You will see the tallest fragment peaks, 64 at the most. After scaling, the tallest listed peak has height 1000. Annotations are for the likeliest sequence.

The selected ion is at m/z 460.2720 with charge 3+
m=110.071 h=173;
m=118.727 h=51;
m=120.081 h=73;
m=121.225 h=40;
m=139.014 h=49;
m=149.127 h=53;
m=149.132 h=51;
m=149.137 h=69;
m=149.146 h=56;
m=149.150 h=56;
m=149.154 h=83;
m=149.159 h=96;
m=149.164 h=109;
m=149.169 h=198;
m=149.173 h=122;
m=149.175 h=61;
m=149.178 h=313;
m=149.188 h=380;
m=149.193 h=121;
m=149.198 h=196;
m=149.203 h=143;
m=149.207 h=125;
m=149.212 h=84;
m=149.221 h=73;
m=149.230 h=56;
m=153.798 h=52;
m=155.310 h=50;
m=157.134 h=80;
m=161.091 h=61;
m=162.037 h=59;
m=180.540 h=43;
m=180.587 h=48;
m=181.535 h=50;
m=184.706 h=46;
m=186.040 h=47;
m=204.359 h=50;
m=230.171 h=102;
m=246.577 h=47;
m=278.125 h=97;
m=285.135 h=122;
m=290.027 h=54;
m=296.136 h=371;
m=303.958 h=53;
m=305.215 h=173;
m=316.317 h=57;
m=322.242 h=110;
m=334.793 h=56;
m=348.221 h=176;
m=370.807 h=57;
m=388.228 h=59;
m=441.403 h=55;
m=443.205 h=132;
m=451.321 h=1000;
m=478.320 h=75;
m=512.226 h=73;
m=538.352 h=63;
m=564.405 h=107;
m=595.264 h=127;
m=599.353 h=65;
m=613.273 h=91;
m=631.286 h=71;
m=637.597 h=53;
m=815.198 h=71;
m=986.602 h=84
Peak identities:
ion	m/z
imm(H)	110.071
imm(F)	120.081
b3-H2O	278.125
b3	296.136
cleaved tag	305.215
b4	443.205
y1	451.321
b5-H2O	512.226
y2	564.405
b6-H2O	613.273
b6	631.286
Interpretation: SAHFSTLAIK(+304.21)
Confidence: 99%
Runners-up: none in contention
Modified residues: a TMTpro tag on K10; Error: +0.1 ppm; Intensity explained: 34%; Bonds covered: 5 of 9; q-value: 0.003; Protein match: UDP-N-acetylglucosamine--peptide N-acetylglucosaminyltransferase 110 kDa subunit (Ogt, Q8CGY8); Location: 74-83

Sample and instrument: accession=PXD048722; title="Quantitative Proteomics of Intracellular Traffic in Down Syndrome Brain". Source species: Mus musculus. Cleaved with trypsin. Data were collected on Orbitrap Fusion.